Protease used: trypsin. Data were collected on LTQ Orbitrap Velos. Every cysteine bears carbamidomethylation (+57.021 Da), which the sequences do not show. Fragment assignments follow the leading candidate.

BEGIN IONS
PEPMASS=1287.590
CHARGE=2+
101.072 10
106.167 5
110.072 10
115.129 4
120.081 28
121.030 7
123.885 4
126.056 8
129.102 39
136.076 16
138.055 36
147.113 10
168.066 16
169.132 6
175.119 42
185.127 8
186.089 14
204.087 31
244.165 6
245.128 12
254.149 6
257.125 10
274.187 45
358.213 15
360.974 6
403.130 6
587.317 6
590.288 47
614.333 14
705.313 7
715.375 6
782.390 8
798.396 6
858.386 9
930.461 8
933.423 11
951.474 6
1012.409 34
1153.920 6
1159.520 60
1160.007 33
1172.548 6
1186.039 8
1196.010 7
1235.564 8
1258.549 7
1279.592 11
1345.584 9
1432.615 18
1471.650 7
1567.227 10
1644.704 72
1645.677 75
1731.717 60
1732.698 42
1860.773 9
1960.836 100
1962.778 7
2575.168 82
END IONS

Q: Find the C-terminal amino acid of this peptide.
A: R, that is, arginine.

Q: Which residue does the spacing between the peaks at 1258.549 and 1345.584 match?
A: Delta = 87.035; match: serine (S) (residue mass 87.032).

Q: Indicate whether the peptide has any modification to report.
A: No, nothing to report.

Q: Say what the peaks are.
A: y(1) (175.119), y(2) (274.187), y(6) (590.288), y(7) (705.313), y(9) (1012.409), y(11) (1258.549), y(12) (1345.584), y(13) (1432.615), y(15) (1644.704), y(16) (1731.717), y(18) (1960.836), y(21)^2 (1159.520), b(2) (186.089), b(3) (257.125), b(6) (614.333), b(7) (715.375), b(9) (930.461), y(22)-18^2 (1186.039), PF internal (245.128), PFL internal (358.213), PFLTQ internal (587.317), Imm-Q (101.072), Imm-F (120.081)

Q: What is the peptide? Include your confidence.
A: GQAPFLTQSPDSSFVCFDGGSDVR
Est. probability: 90%
Competing matches: -

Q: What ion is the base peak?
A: The ion at m/z 1960.836 is y(18), corresponding to the last 18 residues (TQSPDSSFVCFDGGSDVR), charge 1+.

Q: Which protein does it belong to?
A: Transcription activation suppressor family member 2 (FAM208B, A0A8V0XW89), residues 1517 to 1540.

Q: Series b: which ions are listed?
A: b2, b3, b6, b7 and b9.